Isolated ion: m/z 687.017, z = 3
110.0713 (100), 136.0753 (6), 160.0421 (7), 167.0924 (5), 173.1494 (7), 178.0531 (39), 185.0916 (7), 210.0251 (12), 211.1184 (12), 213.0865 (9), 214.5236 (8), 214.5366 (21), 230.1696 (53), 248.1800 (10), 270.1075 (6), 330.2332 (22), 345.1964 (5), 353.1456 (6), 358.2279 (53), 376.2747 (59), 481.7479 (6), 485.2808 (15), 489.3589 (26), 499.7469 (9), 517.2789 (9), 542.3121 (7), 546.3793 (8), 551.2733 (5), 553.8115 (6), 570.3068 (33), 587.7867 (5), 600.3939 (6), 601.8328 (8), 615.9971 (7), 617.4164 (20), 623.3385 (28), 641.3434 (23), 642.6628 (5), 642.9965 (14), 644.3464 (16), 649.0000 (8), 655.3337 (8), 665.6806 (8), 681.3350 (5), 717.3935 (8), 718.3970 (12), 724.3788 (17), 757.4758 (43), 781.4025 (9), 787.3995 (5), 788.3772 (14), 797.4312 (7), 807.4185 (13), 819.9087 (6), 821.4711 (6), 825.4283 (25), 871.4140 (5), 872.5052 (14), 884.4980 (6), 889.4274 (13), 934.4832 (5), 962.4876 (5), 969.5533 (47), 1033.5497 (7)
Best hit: (+229.16)-QPDAM(+15.99)THPDGM(+15.99)QIK(+229.16), very strong, 99%
Calculated mass: 2058.0280 Da
Share of listed intensity explained: 68%
Bonds covered: 10 of 13
Neutral mass: 2058.029 Da
Residues the ladder does not order: P2-D3, P8-D9, G10-M11
Interpreted peaks:
376.2747 → y1+
489.3589 → y2+
617.4164 → y3+
821.4711 → y5+
1033.5497 → y7+
517.2789 → y7++
358.2279 → b1+
570.3068 → b3+
641.3434 → b4+
788.3772 → b5+
889.4274 → b6+
600.3939 → y3-NH3+
757.4758 → y5-CH4SO+
872.5052 → y6-CH4SO+
969.5533 → y7-CH4SO+
485.2808 → y7-CH4SO++
623.3385 → b4-H2O+
724.3788 → b5-CH4SO+
825.4283 → b6-CH4SO+
871.4140 → b6-H2O+
962.4876 → b7-CH4SO+
330.2332 → a1+
542.3121 → a3+
665.6806 → p-CH4SO+++
681.3350 → p-NH3+++
185.0916 → PD-CO internal
213.0865 → PD internal
270.1075 → PDG internal
110.0713 → immonium H
230.1696 → intact tag

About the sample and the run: The proteins underwent trypsin digestion.